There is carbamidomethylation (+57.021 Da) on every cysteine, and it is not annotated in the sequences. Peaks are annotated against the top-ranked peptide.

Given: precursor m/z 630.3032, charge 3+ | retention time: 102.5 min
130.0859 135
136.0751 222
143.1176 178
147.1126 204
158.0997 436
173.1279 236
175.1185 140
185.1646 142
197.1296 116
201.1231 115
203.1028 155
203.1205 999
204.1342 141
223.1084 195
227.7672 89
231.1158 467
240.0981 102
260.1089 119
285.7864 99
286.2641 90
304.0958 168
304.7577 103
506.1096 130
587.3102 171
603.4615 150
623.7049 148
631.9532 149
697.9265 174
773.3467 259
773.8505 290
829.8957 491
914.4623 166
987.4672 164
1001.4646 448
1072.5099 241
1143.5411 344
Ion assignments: {"147.1126": "y1", "204.1342": "y2", "1001.4646": "y8", "1072.5099": "y9", "1143.5411": "y10", "773.3467": "y14++", "829.8957": "y15++", "231.1158": "b2", "130.0859": "y1-NH3", "203.1205": "a2", "304.0958": "internal GMD", "136.0751": "immonium Y", "773.8505": "y14++ 13C"}
Proposed peptide: MVIGMDVAASEFYRDGK (very likely)
PTMs: none; Chemical formula: C82H129N21O26S2; Mass error: +1.0 ppm; Matched intensity: 55%; Bond coverage: 7 of 16; Protein match: Gamma-enolase (Eno2, P17183); Location: 240-256

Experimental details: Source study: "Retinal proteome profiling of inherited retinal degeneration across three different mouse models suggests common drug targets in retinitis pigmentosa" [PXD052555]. The sample was sourced from Mus musculus. Conditions of this sample: material: retina; genotype: Pde6b rd10 homozygous; health: retinitis pigmentosa model; time: postnatal day 38; setting: dark rearing to postnatal day 28, then cyclic light rearing for 9 days; sex: female. The sample was digested using trypsin. The spectra come from Q Exactive, and fragmentation was by HCD.